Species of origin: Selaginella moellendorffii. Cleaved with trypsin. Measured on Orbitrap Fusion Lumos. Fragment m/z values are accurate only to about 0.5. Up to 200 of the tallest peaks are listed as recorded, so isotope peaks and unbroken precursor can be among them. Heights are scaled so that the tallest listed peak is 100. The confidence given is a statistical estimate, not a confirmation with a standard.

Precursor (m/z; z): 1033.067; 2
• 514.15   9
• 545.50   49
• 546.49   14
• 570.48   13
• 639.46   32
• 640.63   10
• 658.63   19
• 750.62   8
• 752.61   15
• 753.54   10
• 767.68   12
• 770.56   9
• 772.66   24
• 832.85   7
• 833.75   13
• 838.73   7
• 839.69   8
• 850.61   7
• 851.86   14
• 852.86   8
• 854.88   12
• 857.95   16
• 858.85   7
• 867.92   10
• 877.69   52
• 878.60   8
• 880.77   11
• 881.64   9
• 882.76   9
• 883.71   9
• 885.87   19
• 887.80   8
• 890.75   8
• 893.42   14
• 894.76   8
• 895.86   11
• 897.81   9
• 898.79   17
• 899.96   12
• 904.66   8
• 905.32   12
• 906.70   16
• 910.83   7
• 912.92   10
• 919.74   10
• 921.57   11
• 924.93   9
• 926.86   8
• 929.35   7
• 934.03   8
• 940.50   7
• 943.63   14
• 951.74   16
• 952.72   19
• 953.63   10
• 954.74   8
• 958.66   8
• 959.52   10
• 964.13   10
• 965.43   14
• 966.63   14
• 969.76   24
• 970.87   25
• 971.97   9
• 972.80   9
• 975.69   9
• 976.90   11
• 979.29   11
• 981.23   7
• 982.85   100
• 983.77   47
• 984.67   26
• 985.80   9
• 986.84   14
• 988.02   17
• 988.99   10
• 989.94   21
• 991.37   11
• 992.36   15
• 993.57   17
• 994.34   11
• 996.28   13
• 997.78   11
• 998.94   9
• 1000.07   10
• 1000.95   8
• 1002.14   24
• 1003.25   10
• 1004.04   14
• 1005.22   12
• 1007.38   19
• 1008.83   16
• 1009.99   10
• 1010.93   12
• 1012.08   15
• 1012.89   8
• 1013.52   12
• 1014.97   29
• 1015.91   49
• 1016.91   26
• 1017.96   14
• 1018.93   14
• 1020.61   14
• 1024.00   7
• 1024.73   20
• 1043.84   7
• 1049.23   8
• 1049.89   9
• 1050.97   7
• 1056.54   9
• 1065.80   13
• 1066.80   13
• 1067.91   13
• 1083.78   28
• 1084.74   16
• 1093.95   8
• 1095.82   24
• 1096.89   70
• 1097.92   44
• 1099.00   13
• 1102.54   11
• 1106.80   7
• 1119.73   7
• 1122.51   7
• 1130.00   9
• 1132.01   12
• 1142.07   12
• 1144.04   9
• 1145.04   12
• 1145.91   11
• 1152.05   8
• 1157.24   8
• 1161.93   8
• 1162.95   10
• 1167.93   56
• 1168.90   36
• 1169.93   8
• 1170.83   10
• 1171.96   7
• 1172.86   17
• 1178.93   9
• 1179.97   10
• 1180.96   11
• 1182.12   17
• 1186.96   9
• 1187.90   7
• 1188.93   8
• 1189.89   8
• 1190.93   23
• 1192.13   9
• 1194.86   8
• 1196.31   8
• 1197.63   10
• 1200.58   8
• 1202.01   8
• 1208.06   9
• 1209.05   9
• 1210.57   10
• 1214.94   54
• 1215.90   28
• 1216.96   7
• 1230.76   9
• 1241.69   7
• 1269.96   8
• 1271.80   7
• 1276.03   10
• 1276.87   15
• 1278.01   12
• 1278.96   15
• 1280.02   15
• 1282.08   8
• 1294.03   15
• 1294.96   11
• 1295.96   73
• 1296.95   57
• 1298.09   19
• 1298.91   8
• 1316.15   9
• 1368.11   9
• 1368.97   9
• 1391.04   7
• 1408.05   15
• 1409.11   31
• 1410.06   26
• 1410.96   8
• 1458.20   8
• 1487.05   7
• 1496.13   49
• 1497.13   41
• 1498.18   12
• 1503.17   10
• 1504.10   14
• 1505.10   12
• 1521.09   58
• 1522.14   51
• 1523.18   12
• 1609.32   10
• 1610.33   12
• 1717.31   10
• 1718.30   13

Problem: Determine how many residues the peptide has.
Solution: Residue count: 19.

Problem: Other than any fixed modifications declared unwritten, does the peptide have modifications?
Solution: None to report.

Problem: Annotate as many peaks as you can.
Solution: 545.50 -> y5, 658.63 -> y6 +L, 772.66 -> y7 +N, 885.87 -> y8 +I, 982.85 -> y9 +P, 1096.89 -> y10 +N, 1167.93 -> y11 +A, 1295.96 -> y12 +Q, 1409.11 -> y13 +I, 1496.13 -> y14 +S, 940.50 -> y18²⁺, 570.48 -> b5, 898.79 -> b8 +SIQ, 969.76 -> b9 +A, 1083.78 -> b10 +N, 1294.03 -> b12 +PI, 1408.05 -> b13 +N, 1521.09 -> b14 +L, 1278.96 -> y12-NH3, 752.61 -> b7-H2O, 880.77 -> b8-H2O, 951.74 -> b9-H2O, 952.72 -> b9-NH3, 1065.80 -> b10-H2O, 1066.80 -> b10-NH3, 1276.87 -> b12-NH3, 546.49 -> y5+i, 753.54 -> b7-H2O+i, 899.96 -> b8+i, 953.63 -> b9-NH3+i, 983.77 -> y9+i, 1084.74 -> b10+i, 1097.92 -> y10+i, 1168.90 -> y11+i, 1278.01 -> b12-NH3+i, 1280.02 -> y12-NH3+i, 1294.96 -> b12+i, 1296.95 -> y12+i, 1410.06 -> y13+i, 1497.13 -> y14+i, 1522.14 -> b14+i

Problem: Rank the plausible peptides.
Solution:
- WAQALSIQANPINLPVAMK (confident, 99%)

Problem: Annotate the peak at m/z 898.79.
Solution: m/z 898.79 corresponds to b8, i.e. the first 8 residues (WAQALSIQ), charge 1+.

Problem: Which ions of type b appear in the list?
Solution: b5, b8, b9, b10, b12, b13 and b14.